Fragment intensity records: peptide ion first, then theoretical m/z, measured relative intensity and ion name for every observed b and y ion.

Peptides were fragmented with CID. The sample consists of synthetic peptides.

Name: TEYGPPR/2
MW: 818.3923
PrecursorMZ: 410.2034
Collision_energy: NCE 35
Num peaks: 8
231.098 51 b2
272.172 2 y2
295.158 4 y5 2+
369.224 11 y3
394.161 11 b3
426.246 21 y4
451.182 7 b4
589.309 100 y5

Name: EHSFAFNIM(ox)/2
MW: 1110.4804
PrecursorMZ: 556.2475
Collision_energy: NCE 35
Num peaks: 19
166.053 18 y1
251.108 1 b4 2+
267.109 2 b2
279.137 20 y2
354.141 1 b3
360.161 100 b6 2+
393.180 19 y3
417.182 6 b7 2+
473.725 24 b8 2+
491.726 6 y8 2+
501.209 4 b4
540.249 12 y4
572.246 8 b5
611.286 2 y5
719.315 19 b6
758.354 2 y6
833.358 22 b7
845.386 1 y7
946.442 52 b8

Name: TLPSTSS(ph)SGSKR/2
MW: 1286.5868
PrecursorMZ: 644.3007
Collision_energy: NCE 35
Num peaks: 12
215.139 1 b2
303.214 1 y2
488.708 40 y9 2+
534.299 3 y5
537.235 100 y10 2+
587.304 10 b6
593.777 1 y11 2+
701.298 1 y6
788.330 1 y7
889.378 1 y8
976.410 2 y9
1073.462 7 y10

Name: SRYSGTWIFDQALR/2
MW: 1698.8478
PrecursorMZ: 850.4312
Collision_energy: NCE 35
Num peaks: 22
487.299 60 y4
494.236 1 b4
551.257 1 b5
602.326 4 y5
607.285 2 b10 2+
652.305 2 b6
706.833 2 b12 2+
749.394 12 y6
806.915 3 y13 2+
838.384 4 b7
862.478 9 y7
951.468 9 b8
1048.557 10 y8
1098.537 6 b9
1149.605 4 y9
1206.627 6 y10
1213.564 100 b10
1293.659 7 y11
1341.622 3 b11
1412.659 5 b12
1456.722 11 y12
1525.743 8 b13

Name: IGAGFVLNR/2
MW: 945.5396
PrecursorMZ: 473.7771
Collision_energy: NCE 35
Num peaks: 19
171.113 21 b2
175.119 4 y1
242.150 13 b3
289.162 22 y2
299.171 9 b4
324.695 6 y5 2+
353.206 2 y6 2+
388.724 17 y7 2+
402.246 77 y3
417.235 11 y8 2+
446.240 37 b5
501.314 100 y4
545.308 32 b6
648.383 40 y5
658.392 12 b7
705.404 64 y6
772.435 3 b8
776.441 52 y7
833.463 53 y8

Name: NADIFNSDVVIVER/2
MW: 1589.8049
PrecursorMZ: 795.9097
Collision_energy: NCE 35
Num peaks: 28
301.114 19 b3
304.162 13 y2
403.230 40 y3
414.198 22 b4
415.243 4 y7 2+
515.780 2 y9 2+
516.314 43 y4
561.267 19 b5
589.314 3 y10 2+
615.382 35 y5
645.856 5 y11 2+
675.310 13 b6
703.370 11 y12 2+
714.451 10 y6
738.888 3 y13 2+
762.342 6 b7
829.478 16 y7
877.369 3 b8
916.510 29 y8
976.437 14 b9
1030.553 57 y9
1075.505 25 b10
1177.621 100 y10
1188.589 27 b11
1287.658 14 b12
1290.705 14 y11
1405.732 11 y12
1416.701 6 b13

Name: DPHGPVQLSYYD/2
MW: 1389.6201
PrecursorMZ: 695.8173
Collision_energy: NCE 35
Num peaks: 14
297.108 28 y2
460.171 8 y3
466.235 1 b9 2+
547.203 7 y4
547.767 21 b10 2+
603.289 10 b6
629.299 100 b11 2+
638.304 8 y11 2+
660.288 8 y5
731.347 9 b7
788.346 7 y6
844.431 26 b8
931.463 17 b9
1094.526 40 b10

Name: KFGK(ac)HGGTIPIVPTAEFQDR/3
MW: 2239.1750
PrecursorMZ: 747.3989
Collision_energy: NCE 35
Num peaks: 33
418.204 1 y3
428.227 1 b8 2+
482.230 30 y8 2+
484.769 19 b9 2+
503.298 1 b4
531.764 11 y9 2+
533.296 11 b10 2+
565.273 4 y4
589.838 24 b11 2+
636.833 42 y11 2+
639.372 98 b12 2+
640.357 71 b5
687.898 5 b13 2+
693.375 3 y12 2+
694.315 7 y5
738.422 11 b14 2+
765.353 7 y6
773.941 5 b15 2+
838.462 5 b16 2+
855.447 2 b8
866.400 6 y7
869.450 1 y16 2+
911.996 2 b17 2+
963.453 100 y8
968.531 29 b9
983.013 2 y18 2+
1033.539 2 b19 2+
1056.547 2 y19 2+
1062.521 9 y9
1175.605 1 y10
1178.668 3 b11
1272.658 13 y11
1277.736 18 b12

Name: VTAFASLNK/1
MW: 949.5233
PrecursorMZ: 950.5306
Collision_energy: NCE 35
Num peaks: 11
374.240 26 y3
419.229 13 b4
461.272 78 y4
490.266 27 b5
532.309 53 y5
577.298 12 b6
679.377 100 y6
690.382 47 b7
750.414 69 y7
804.425 35 b8
851.462 21 y8

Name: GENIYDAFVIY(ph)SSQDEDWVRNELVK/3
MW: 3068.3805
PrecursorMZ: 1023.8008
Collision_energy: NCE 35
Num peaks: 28
301.114 1 b3
414.198 4 b4
522.303 1 y8 2+
577.262 4 b5
644.338 2 y10 2+
692.289 2 b6
701.852 2 y11 2+
758.452 2 y6
763.326 3 b7
765.881 2 y12 2+
809.397 3 y13 2+
852.913 10 y14 2+
857.520 2 y7
910.394 4 b8
974.428 40 y15 2+
1009.463 4 b9
1030.970 3 y16 2+
1043.600 4 y8
1080.504 42 y17 2+
1122.547 3 b10
1154.038 13 y18 2+
1189.557 24 y19 2+
1247.070 21 y20 2+
1287.669 2 y10
1328.602 100 y21 2+
1365.576 1 b11
1385.144 11 y22 2+
1442.166 6 y23 2+

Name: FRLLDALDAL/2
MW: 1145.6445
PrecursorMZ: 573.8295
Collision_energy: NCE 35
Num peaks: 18
203.139 6 y2
304.177 2 b2
318.166 6 y3
415.250 5 b7 2+
417.261 1 b3
431.250 3 y4
472.764 19 b8 2+
500.295 2 y9 2+
502.287 5 y5
508.282 100 b9 2+
530.345 9 b4
617.314 3 y6
645.372 6 b5
716.409 8 b6
829.493 28 b7
843.482 2 y8
944.520 24 b8
1015.557 22 b9

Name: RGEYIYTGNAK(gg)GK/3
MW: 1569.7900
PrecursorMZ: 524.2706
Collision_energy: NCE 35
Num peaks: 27
204.134 9 y2
310.164 2 b5 2+
316.180 4 y5 2+
343.172 2 b3
344.690 10 y6 2+
391.695 13 b6 2+
395.214 34 y7 2+
442.219 23 b7 2+
446.272 28 y3
470.730 2 b8 2+
476.746 26 y8 2+
506.236 32 b4
517.309 16 y4
563.270 26 b10 2+
614.820 3 y10 2+
619.320 100 b5
631.352 29 y5
684.339 7 b11 2+
688.374 55 y6
712.849 5 b12 2+
782.383 46 b6
789.421 36 y7
883.431 7 b7
940.452 3 b8
952.485 8 y8
1054.495 1 b9
1125.532 1 b10

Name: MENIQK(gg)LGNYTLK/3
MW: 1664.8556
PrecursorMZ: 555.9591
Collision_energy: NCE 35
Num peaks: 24
260.197 2 y2
261.090 11 b2
361.245 3 y3
375.133 11 b3
404.732 5 y7 2+
429.711 7 b6 2+
486.253 10 b7 2+
488.217 18 b4
514.763 2 b8 2+
524.308 6 y4
525.801 24 y8 2+
589.830 9 y9 2+
616.276 18 b5
638.351 12 y5
646.372 6 y10 2+
653.316 1 b10 2+
695.372 100 y6
703.394 35 y11 2+
703.840 51 b11 2+
760.382 4 b12 2+
767.915 24 y12 2+
808.456 23 y7
858.414 5 b6
1050.594 1 y8

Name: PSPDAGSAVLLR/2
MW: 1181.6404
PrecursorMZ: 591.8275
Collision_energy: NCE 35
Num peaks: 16
185.092 3 b2
397.172 2 b4
401.287 3 y3
468.209 2 b5
499.785 100 y10 2+
500.355 37 y4
525.230 1 b6
543.301 9 y11 2+
571.393 2 y5
658.425 2 y6
715.446 7 y7
782.368 1 b9
786.483 6 y8
901.510 2 y9
998.563 19 y10
1085.595 1 y11